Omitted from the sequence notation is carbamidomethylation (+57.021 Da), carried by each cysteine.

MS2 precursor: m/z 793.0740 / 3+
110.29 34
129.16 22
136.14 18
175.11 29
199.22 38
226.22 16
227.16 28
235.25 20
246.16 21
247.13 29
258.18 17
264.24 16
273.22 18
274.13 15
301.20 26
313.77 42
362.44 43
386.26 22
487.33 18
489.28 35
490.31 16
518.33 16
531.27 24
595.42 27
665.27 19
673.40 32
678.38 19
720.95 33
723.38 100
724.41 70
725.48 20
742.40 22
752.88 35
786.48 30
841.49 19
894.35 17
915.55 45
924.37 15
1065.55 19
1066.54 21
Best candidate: ILNKPMNM[+15.9949]QLLGDAVPHAGGER (tentative); ILNKPM[+15.9949]NMQLLGDAVPHAGGER (tentative)
The site of the modification is ambiguous.
Fragment assignments, assuming the first:
110.29 → H immonium
175.11 → y1
199.22 → a2
227.16 → b2
235.25 → b4²⁺
313.77 → y6²⁺
362.44 → y7²⁺
489.28 → y5
673.40 → b19³⁺
723.38 → y7
1065.55 → y11

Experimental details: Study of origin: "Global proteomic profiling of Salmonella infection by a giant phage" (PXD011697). Recorded for this sample: organism: Salmonella enterica serovar Typhimurium; material: cells; medium: M9CA medium with glucose. Digestion protease: trypsin. The instrument was Orbitrap Fusion Lumos. Low-resolution MS/MS; allow 0.5 m/z on fragment masses.